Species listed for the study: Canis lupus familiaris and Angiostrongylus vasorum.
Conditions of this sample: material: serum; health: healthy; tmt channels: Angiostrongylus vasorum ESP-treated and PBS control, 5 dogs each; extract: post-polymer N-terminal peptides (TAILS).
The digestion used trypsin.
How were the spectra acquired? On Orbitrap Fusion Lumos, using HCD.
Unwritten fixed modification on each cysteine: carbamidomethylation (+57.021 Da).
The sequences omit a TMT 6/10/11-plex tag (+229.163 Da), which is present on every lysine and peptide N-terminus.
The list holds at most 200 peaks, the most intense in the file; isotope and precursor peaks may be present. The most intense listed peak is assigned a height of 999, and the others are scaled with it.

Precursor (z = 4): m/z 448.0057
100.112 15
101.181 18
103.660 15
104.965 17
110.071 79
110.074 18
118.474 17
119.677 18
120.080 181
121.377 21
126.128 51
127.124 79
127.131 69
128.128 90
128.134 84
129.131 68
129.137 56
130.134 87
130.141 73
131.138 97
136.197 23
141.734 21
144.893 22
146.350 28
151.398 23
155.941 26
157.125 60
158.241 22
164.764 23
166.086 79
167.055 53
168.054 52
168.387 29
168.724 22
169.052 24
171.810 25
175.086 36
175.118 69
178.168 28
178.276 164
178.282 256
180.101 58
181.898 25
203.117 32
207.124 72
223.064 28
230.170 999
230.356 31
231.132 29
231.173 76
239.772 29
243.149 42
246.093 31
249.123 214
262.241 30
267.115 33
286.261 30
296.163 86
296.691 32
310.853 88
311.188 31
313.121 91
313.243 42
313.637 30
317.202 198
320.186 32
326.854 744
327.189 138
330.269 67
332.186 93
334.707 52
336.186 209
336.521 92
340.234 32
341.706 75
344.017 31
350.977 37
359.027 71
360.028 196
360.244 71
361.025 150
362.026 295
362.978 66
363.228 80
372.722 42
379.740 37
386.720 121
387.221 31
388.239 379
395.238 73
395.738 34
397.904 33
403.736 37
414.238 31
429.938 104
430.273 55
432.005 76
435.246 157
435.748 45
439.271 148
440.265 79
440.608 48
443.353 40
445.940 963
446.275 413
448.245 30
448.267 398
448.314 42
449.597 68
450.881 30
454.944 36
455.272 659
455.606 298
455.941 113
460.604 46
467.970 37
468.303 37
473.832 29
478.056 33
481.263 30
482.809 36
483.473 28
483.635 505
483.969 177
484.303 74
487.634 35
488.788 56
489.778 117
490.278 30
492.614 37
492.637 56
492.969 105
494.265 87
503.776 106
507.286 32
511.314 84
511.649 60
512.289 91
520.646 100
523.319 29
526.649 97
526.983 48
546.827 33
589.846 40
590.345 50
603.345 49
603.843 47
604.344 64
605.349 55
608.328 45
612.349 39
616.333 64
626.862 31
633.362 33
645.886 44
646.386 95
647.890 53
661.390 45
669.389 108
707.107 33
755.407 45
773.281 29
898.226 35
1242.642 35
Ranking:
1. SAPMRPHKIM(ox)F (99%)
Chemical formula: C75[13C]8H135N19[15N]2O18S2; Theoretical neutral mass: 1787.9944 Da; Intensity explained: 35%; Bond coverage: 9 of 10; Cleavage: one end was not made by the enzyme; Stretches of unproven order: P3-M4
Annotated peaks:
166.086	y_1
313.121	y_2
317.202	b_1
388.239	b_2
616.333	b_4
386.720	b_5(2+)
435.246	b_6(2+)
503.776	b_7(2+)
336.186	b_7(3+)
455.272	b_8(3+)
492.969	b_9(3+)
249.123	y_2-CH4SO
755.407	b_5-NH3
360.244	a_2
432.005	prec-CH4SO(4+)
110.071	H immonium
120.080	F immonium
230.170	whole tag
126.128	tag reporter
127.124	tag reporter
127.131	tag reporter
128.128	tag reporter
128.134	tag reporter
129.131	tag reporter
129.137	tag reporter
130.134	tag reporter
130.141	tag reporter
131.138	tag reporter
231.173	whole tag M+1
336.521	b_7(3+) M+1
387.221	b_5(2+) M+1
435.748	b_6(2+) M+1
455.606	b_8(3+) M+1
455.941	b_8(3+) M+2